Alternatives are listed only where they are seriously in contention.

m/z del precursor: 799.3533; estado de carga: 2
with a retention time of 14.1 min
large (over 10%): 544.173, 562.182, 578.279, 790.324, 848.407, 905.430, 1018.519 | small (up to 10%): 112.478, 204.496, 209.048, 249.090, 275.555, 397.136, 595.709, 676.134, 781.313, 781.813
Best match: ESDTM[Oxidation]IGAQASSEQK
Confidence: 0.90
Other candidates: none in contention
Mods: oxidation on M5
Molecular formula: C62H104N18O29S
Mass error: -1.1 ppm
Explained intensity: 63%
Bond coverage: 4 of 14
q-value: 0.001
Neutral mass: 1596.692 Da
Stretches of unproven order: E1-M5, A8-A10, S11-K15
Peak identities: 905.430 = y9 | 1018.519 = y10 | 578.279 = y5 | 562.182 = b5-H2O | 848.407 = y8 | 249.090 = internal TM[Oxidation]

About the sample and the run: The sample analysed here came from Paracoccus denitrificans SD1. Sample conditions: material: cells. Enzyme: trypsin. These are HCD spectra acquired on Orbitrap Exploris 480.